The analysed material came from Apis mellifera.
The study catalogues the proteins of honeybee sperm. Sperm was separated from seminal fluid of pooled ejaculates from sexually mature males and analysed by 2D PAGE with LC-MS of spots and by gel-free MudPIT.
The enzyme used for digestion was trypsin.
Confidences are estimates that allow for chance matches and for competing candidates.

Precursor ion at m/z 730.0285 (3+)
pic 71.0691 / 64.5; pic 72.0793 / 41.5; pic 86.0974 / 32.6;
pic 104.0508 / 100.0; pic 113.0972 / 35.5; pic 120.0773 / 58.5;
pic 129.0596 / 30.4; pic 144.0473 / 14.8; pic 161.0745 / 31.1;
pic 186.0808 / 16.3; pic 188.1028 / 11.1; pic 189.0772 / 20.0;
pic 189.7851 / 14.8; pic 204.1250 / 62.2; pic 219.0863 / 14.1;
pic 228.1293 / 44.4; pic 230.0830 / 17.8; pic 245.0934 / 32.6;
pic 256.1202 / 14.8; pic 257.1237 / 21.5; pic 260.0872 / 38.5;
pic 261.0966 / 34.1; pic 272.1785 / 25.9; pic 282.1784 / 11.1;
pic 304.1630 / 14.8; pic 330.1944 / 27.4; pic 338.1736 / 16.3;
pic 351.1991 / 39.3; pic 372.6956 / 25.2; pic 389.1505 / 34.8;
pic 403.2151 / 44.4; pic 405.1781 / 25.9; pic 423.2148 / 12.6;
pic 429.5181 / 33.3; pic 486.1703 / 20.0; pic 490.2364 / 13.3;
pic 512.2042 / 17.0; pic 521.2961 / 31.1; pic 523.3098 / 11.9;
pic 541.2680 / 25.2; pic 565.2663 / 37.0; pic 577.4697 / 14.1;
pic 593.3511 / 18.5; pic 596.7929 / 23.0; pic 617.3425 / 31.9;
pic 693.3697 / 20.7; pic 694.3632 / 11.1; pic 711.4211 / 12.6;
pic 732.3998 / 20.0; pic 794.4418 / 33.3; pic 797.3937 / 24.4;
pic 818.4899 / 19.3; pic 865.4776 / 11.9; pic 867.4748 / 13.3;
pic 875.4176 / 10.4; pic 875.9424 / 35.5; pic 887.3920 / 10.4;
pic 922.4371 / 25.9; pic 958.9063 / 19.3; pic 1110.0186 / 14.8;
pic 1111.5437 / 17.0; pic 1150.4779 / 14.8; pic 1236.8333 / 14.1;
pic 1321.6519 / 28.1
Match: MGASGGDKFLLDMATTAVAFGK [very likely, 90%]
Mods: none
Elemental formula: C96H154N24O30S2
Precursor mass error: -3.1 ppm
Share of listed intensity explained: 27%
Bond coverage: 7 of 21
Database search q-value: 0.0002
Protein match: Uncharacterized protein LOC410520 (LOC410520, A0A7M7R6S7)
Position in protein: 242-263
Organism: Apis mellifera
Precursor neutral mass: 2187.064 Da
Cleavage: one end was not made by the enzyme
Order not fixed by the main ion series: M1-L11, T16-A17, V18-A19, F20-K22
Assignments:
pic 71.0691 / 64.5 (?); pic 72.0793 / 41.5 (V immonium); pic 86.0974 / 32.6 (L/I immonium);
pic 104.0508 / 100.0 (M immonium); pic 113.0972 / 35.5 (?); pic 120.0773 / 58.5 (?);
pic 129.0596 / 30.4 (?); pic 144.0473 / 14.8 (?); pic 161.0745 / 31.1 (a2);
pic 186.0808 / 16.3 (?); pic 188.1028 / 11.1 (?); pic 189.0772 / 20.0 (?);
pic 189.7851 / 14.8 (?); pic 204.1250 / 62.2 (?); pic 219.0863 / 14.1 (?);
pic 228.1293 / 44.4 (?); pic 230.0830 / 17.8 (?); pic 245.0934 / 32.6 (?);
pic 256.1202 / 14.8 (?); pic 257.1237 / 21.5 (?); pic 260.0872 / 38.5 (?);
pic 261.0966 / 34.1 (?); pic 272.1785 / 25.9 (?); pic 282.1784 / 11.1 (?);
pic 304.1630 / 14.8 (?); pic 330.1944 / 27.4 (?); pic 338.1736 / 16.3 (?);
pic 351.1991 / 39.3 (y3); pic 372.6956 / 25.2 (?); pic 389.1505 / 34.8 (?);
pic 403.2151 / 44.4 (?); pic 405.1781 / 25.9 (MATT internal); pic 423.2148 / 12.6 (?);
pic 429.5181 / 33.3 (?); pic 486.1703 / 20.0 (?); pic 490.2364 / 13.3 (y10-NH3²⁺);
pic 512.2042 / 17.0 (?); pic 521.2961 / 31.1 (y5); pic 523.3098 / 11.9 (?);
pic 541.2680 / 25.2 (?); pic 565.2663 / 37.0 (?); pic 577.4697 / 14.1 (?);
pic 593.3511 / 18.5 (?); pic 596.7929 / 23.0 (b12²⁺); pic 617.3425 / 31.9 (?);
pic 693.3697 / 20.7 (y7); pic 694.3632 / 11.1 (y7 iso1); pic 711.4211 / 12.6 (?);
pic 732.3998 / 20.0 (?); pic 794.4418 / 33.3 (y8); pic 797.3937 / 24.4 (?);
pic 818.4899 / 19.3 (?); pic 865.4776 / 11.9 (y9); pic 867.4748 / 13.3 (?);
pic 875.4176 / 10.4 (b18-NH3²⁺); pic 875.9424 / 35.5 (?); pic 887.3920 / 10.4 (?);
pic 922.4371 / 25.9 (?); pic 958.9063 / 19.3 (?); pic 1110.0186 / 14.8 (?);
pic 1111.5437 / 17.0 (y11); pic 1150.4779 / 14.8 (?); pic 1236.8333 / 14.1 (?);
pic 1321.6519 / 28.1 (?)